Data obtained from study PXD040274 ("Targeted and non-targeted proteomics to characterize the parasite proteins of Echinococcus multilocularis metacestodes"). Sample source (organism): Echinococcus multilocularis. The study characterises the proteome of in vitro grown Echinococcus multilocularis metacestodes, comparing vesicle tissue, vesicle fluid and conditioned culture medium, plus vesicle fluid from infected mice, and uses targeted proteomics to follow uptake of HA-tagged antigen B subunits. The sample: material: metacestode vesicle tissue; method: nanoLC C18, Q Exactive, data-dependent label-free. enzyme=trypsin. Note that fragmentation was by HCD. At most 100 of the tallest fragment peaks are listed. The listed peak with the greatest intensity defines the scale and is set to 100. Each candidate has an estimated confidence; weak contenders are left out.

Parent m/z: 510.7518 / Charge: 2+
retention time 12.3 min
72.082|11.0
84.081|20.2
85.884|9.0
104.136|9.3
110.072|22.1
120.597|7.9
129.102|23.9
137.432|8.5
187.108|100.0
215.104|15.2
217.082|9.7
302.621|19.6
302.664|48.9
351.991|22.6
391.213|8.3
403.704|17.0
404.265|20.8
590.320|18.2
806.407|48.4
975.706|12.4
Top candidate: DVSEADKTR
Estimated confidence: fairly high
Modified residues: none; Chemical formula: C40H69N13O18; Explained intensity: 58%; Bond coverage: 3 of 8; Organism: Echinococcus multilocularis; Residues the ladder does not order: D1-V2, S3-E4, A5-D6, K7-R9
Labelled peaks: 404.265 -> y3 +KTR | 590.320 -> y5 +AD | 806.407 -> y7 +SE | 403.704 -> y7++ | 215.104 -> b2 +DV | 187.108 -> a2 | 217.082 -> internal SE | 72.082 -> imm. V | 84.081 -> imm. K-NH3